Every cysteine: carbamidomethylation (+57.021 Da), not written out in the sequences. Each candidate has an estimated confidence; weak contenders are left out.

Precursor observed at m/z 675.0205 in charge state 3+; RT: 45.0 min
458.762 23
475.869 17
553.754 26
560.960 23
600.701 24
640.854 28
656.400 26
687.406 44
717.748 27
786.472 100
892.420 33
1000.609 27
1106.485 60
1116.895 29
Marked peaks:
687.41 y6+
786.47 y7+
1000.61 y9+
1106.49 b11-H2O+
Potential peptides:
* GPGTTM[Oxidation]EFSVTLVEQLLGK, probability 60%
Neutral mass: 2022.040 Da

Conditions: The sample originates from Arabidopsis thaliana. The sample: strain: Col-0; time: 2.5 weeks growth; medium: soil, 16 hour photoperiod. Proteins were subjected to digestion with trypsin. Tandem mass spectra were obtained on Q Exactive.